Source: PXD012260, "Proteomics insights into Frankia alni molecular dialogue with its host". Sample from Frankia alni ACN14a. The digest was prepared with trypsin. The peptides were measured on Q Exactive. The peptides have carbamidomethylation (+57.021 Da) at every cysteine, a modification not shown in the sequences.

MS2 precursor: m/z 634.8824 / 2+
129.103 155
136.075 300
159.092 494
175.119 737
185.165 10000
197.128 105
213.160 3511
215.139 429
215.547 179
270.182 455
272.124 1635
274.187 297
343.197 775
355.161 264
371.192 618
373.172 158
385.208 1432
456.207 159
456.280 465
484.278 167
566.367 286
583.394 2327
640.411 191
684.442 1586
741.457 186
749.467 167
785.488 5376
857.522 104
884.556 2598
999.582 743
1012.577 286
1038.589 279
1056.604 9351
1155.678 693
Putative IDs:
1. IVGDVTTPLVVR | 99%
Calculated monoisotopic mass: 1267.7500 Da
Cleavages seen: 9 of 11
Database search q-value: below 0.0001
Species: Frankia alni
Order not fixed by the main ion series: P8-V10
Peak identities:
129.103 155 (?)
136.075 300 (?)
159.092 494 (?)
175.119 737 (y1)
185.165 10000 (a2)
197.128 105 (?)
213.160 3511 (b2)
215.139 429 (?)
215.547 179 (?)
270.182 455 (b3)
272.124 1635 (internal VGD)
274.187 297 (y2)
343.197 775 (?)
355.161 264 (?)
371.192 618 (internal VGDV)
373.172 158 (internal GDVT)
385.208 1432 (b4)
456.207 159 (?)
456.280 465 (a5)
484.278 167 (b5)
566.367 286 (y5-NH3)
583.394 2327 (y5)
640.411 191 (?)
684.442 1586 (y6)
741.457 186 (?)
749.467 167 (?)
785.488 5376 (y7)
857.522 104 (?)
884.556 2598 (y8)
999.582 743 (y9)
1012.577 286 (?)
1038.589 279 (y10-H2O)
1056.604 9351 (y10)
1155.678 693 (y11)